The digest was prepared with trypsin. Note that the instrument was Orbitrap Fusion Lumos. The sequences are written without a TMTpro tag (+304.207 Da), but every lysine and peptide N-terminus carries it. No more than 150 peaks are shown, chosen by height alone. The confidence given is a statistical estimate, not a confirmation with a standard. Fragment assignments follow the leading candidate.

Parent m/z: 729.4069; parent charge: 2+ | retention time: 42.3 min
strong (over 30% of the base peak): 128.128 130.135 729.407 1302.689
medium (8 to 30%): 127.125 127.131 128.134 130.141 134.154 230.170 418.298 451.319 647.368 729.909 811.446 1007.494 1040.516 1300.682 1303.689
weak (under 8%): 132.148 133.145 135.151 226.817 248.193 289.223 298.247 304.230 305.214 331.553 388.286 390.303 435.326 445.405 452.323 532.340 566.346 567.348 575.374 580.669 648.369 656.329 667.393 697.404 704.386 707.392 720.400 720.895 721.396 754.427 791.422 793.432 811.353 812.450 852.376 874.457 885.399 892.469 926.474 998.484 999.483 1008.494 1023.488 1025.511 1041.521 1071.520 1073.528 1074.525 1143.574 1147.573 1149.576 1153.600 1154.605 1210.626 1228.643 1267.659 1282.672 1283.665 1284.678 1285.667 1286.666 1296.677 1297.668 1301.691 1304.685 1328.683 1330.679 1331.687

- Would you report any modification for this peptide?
  No, there is none to report.

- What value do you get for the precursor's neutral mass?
  It is 1456.799 Da, since (m/z − 1.00728) × 2 gives that value.

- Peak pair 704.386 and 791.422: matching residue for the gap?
  Here the gap is 87.036, a match for serine (S) with its residue mass of 87.032.

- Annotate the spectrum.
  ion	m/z
y1 +K	451.319
y2 +D	566.346
y3 +T	667.393
y4 +S	754.427
y5 +G	811.446
y6 +D	926.474
y7 +N	1040.516
b1 +L	418.298
b2 +N	532.340
b3 +D	647.368
b4 +G	704.386
b5 +S	791.422
b6 +T	892.469
b7 +D	1007.494
y5-H2O	793.432
y7-NH3	1023.488
b6-H2O	874.457
a1	390.303
parent-H2O²⁺	720.400
parent-NH3²⁺	720.895
parent²⁺	729.407
whole tag	305.214
tag reporter	127.125
tag reporter	127.131
tag reporter	128.128
tag reporter	128.134
tag reporter	130.135
tag reporter	130.141
tag reporter	132.148
tag reporter	133.145
tag reporter	134.154
tag reporter	135.151
y1+i	452.323
y2+i	567.348
b3+i	648.369
parent-NH3²⁺+i	721.396
parent²⁺+i	729.909
y5+i	812.450
b7+i	1008.494
y7+i	1041.521

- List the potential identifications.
  - LNDGSTDK - firm, 99%

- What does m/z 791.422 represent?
  m/z 791.422 is assigned as b5, that is, the first 5 residues (LNDGS), charge 1+.

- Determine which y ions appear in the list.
  y1, y2, y3, y4, y5, y6 and y7.

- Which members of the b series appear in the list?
  b1, b2, b3, b4, b5, b6 and b7.

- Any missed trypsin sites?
  Zero missed sites.